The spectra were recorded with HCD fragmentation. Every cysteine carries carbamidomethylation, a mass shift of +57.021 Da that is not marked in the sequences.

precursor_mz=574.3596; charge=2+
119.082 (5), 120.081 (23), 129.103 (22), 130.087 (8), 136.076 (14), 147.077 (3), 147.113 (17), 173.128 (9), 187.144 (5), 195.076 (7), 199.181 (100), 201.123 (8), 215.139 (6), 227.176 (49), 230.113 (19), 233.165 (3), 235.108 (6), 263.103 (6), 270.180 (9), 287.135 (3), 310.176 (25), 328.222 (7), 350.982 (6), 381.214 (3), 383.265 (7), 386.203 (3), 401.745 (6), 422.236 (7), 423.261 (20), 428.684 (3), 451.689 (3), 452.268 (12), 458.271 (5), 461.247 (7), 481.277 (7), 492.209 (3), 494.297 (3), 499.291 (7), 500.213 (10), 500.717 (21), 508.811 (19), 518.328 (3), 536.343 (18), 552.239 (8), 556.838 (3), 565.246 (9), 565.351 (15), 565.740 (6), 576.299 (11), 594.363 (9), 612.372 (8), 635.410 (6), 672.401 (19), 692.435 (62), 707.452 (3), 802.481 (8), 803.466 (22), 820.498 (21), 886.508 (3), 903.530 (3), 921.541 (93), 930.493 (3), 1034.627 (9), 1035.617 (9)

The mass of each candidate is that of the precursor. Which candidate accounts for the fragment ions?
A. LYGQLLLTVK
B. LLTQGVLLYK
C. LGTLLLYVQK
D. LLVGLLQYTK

(B)
b and y ions matched in the spectrum: 2 for A, 12 for B, 2 for C and 5 for D.

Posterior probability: 99%
Ion assignments:
y1 147.113
y2 310.176
y3 423.261
y4 536.343
y5 635.410
y6 692.435
y7 820.498
y8 921.541
y9 1034.627
b2 227.176
b3 328.222
b6 612.372
y1-H2O 129.103
y1-NH3 130.087
y7-NH3 803.466
y8-H2O 903.530
y8-H2O(2+) 452.268
y9-H2O(2+) 508.811
b6-H2O 594.363
b7-H2O 707.452
a2 199.181
parent-H2O(2+) 565.351
int LT-CO 187.144
int LT 215.139
int TQ 230.113
int GVL 270.180
int TQG 287.135
int GVLL 383.265
int TQGV 386.203
Imm-Y 136.076